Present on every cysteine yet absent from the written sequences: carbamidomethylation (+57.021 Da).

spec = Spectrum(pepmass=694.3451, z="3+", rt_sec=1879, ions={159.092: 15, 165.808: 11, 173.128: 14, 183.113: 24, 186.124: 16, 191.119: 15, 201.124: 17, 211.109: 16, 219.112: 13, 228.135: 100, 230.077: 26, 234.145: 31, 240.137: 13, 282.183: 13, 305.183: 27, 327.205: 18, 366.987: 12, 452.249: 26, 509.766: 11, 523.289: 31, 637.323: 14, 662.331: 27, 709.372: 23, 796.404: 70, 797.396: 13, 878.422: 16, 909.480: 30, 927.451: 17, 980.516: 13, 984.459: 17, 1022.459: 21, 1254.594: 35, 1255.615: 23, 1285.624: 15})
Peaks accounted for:
* 234.145 = y2 +SK
* 305.183 = y3 +A
* 452.249 = y4 +F
* 523.289 = y5 +A
* 709.372 = y6 +W
* 796.404 = y7 +S
* 909.480 = y8 +L
* 980.516 = y9 +A
* 1254.594 = y11 +NC
* 927.451 = y16++
* 984.459 = y17++ +N
* 228.135 = b2 +IN
* 327.205 = b3 +V
* 1285.624 = b11
* 211.109 = b2-NH3
* 173.128 = internal LS-CO
* 183.113 = internal LS-H2O
* 191.119 = internal AF-CO
* 201.124 = internal LS
* 219.112 = internal AF
* 159.092 = imm W
Peptide: INVEDQKNCALSWAFASK
Est. probability: 0.99
Calculated mass: 2080.0048 Da | Intensity explained: 72% | Order not shown by the fragments: E4-K7, N8-C9, S17-K18

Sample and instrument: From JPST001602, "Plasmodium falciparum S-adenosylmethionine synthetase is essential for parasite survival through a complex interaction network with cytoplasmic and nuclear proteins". Experimental condition: organism: Plasmodium falciparum; strain: NF54; extract: streptavidin pull-down of biotinylated proteins; method: nanoLC-MS/MS Orbitrap Exploris 480 DDA positive mode. Proteolysis: trypsin. The peptide ions were fragmented by HCD.